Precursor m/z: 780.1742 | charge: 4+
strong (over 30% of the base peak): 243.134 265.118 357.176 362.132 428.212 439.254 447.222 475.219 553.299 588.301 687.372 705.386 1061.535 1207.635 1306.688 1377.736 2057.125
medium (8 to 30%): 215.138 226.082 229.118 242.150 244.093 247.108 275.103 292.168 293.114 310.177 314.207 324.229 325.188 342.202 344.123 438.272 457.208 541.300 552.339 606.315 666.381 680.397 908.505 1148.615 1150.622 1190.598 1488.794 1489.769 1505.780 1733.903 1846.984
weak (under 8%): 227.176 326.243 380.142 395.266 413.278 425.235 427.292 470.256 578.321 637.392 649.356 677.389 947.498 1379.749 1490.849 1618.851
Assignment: EYSLLVLENPLLDIQAVGNQELLDKYK (0.99)
Molecular formula: C142H229N33O45
Calculated mass: 3116.6645 Da
Neutral mass: 3116.668 Da
Residues whose order the peaks leave open: E1-Y2, L7-E8, P10-L11, N19-Q20, E21-L22, Y26-K27
Labelled peaks: 310.177 (y2) | 438.272 (y3) | 553.299 (y4) | 666.381 (y5) | 908.505 (y7) | 1150.622 (y9) | 1207.635 (y10) | 1306.688 (y11) | 1377.736 (y12) | 1505.780 (y13) | 1618.851 (y14) | 1733.903 (y15) | 1846.984 (y16) | 2057.125 (y18) | 293.114 (b2) | 380.142 (b3) | 606.315 (b5) | 705.386 (b6) | 947.498 (b8) | 1061.535 (b9) | 292.168 (y2-H2O) | 649.356 (y5-NH3) | 1190.598 (y10-NH3) | 1488.794 (y13-NH3) | 275.103 (b2-H2O) | 362.132 (b3-H2O) | 475.219 (b4-H2O) | 588.301 (b5-H2O) | 687.372 (b6-H2O) | 265.118 (a2) | 578.321 (a5) | 677.389 (a6) | 215.138 (LE-CO internal) | 226.082 (EN-H2O internal) | 227.176 (LL internal) | 229.118 (LD internal) | 242.150 (IQ internal) | 243.134 (LE internal) | 244.093 (EN internal) | 314.207 (SLL internal) | 324.229 (PLL internal) | 325.188 (NPL internal) | 326.243 (LLV internal) | 342.202 (VLE internal) | 357.176 (LEN internal) | 413.278 (SLLV internal) | 428.212 (DIQA internal) | 439.254 (PLLD internal) | 552.339 (PLLDI internal) | 680.397 (PLLDIQ internal)

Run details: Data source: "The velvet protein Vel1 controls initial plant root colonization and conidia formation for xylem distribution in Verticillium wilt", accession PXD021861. organism=Verticillium dahliae JR2. Protease for the digest: trypsin. MS used: Q Exactive HF. Note that fragments of known charge are reported as if singly charged.